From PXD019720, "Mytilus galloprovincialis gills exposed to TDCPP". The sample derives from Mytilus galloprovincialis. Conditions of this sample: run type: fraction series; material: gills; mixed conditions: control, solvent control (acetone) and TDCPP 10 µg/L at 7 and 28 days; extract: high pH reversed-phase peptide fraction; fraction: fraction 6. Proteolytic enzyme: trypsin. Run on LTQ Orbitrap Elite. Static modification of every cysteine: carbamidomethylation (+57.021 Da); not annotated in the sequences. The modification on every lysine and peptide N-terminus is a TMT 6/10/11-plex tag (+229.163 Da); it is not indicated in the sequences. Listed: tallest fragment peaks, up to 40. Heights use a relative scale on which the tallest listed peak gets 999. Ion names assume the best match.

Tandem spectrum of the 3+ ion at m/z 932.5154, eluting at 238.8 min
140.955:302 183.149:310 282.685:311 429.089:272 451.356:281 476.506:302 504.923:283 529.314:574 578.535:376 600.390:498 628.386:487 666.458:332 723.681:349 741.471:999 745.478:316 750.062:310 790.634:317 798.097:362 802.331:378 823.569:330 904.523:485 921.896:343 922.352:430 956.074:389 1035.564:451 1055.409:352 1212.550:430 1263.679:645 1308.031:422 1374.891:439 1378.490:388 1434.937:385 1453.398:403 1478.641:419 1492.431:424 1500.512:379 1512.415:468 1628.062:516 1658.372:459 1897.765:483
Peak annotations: 741.47 -> b5+, 1263.68 -> b9+, 529.31 -> b3+, 600.39 -> y3-NH3+, 628.39 -> b4+, 904.52 -> b6+, 1035.56 -> b7+, 745.48 -> y4+
Top hit: GLEVIYMIDPIDEYAVQQLK [probable, 90%]
Molecular formula: C123[13C]8H209N25[15N]2O37S | Theoretical neutral mass: 2794.5232 Da | Explained intensity: 27% | Bond coverage: 7 of 19 | Observed mass: 2794.524 Da